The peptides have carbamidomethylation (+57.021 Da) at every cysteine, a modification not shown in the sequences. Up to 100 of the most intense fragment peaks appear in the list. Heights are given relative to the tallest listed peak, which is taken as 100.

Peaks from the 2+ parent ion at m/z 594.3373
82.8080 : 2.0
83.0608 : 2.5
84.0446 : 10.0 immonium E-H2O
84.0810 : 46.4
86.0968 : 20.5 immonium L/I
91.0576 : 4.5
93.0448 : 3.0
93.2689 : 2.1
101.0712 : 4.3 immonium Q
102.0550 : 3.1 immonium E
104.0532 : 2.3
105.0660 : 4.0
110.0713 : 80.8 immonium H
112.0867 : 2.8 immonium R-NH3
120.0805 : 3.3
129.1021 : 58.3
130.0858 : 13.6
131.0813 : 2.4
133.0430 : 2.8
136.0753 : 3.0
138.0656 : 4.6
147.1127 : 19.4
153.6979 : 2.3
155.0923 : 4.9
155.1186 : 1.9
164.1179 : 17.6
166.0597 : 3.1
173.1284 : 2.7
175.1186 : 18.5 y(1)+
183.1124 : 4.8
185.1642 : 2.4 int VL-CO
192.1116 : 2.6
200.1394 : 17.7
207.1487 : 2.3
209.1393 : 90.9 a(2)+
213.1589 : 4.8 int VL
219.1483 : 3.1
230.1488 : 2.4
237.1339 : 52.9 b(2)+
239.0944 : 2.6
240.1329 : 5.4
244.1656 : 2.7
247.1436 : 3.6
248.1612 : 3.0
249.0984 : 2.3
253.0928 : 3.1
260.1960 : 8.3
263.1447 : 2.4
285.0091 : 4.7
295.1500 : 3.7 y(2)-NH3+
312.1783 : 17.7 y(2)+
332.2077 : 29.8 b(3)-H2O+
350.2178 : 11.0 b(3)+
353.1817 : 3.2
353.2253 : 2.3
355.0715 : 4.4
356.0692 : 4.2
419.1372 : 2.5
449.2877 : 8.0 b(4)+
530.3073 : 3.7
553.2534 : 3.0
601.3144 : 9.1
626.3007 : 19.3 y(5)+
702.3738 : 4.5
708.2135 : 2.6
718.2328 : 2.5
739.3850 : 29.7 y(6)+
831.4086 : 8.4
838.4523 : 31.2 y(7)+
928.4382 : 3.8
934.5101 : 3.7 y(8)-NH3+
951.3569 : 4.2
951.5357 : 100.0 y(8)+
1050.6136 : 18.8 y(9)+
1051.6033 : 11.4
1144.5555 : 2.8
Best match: HVLVIGQEHR (confident)
Mods: none
Chemical formula: C52H86N18O14
Monoisotopic mass: 1186.6571 Da
Share of listed intensity explained: 62%
Source protein: Haloacid dehalogenase-like hydrolase domain-containing 5 (MEDL_65606, A0A8S3VKH6)
Position in protein: 124-133
Measured neutral mass: 1186.660 Da

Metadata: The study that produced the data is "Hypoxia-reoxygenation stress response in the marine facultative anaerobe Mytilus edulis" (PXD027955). Organism: Mytilus edulis. Sample conditions: material: digestive gland mitochondria; extract: phosphoprotein enrichment; treatment: normoxic control. Digestion of the proteins employed trypsin. Note that the instrument was Q Exactive.